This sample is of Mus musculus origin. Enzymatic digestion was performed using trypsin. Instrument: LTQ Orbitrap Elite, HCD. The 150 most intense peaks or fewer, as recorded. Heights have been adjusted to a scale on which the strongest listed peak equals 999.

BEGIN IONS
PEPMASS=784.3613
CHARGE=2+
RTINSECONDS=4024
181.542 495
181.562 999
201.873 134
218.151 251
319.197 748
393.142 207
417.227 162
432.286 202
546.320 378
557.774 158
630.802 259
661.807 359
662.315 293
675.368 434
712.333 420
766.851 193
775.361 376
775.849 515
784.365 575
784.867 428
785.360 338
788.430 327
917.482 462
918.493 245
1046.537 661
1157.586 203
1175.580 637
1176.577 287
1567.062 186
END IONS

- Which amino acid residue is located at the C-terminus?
  K, that is, lysine.

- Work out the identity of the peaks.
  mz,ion
218.151,y2
319.197,y3
432.286,y4
546.320,y5
675.368,y6
917.482,y8
1046.537,y9
1175.580,y10
661.807,y11^2+
712.333,y12^2+
393.142,b4
1157.586,y10-H2O
775.361,precursor-H2O^2+
775.849,precursor-NH3^2+
784.365,precursor^2+
784.867,precursor^2+ isotope
918.493,y8 isotope
1176.577,y10 isotope

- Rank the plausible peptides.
  GSTM(ox)EEELENITAK
Chance of being right: 0.99

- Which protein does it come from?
  Cytosolic phospholipase A2 (Pla2g4a, P47713), residues 414 to 427.

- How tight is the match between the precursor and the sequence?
  The calculated m/z comes out at 784.3614, for an error of -0.2 ppm.

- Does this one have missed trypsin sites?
  None present.

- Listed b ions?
  b4.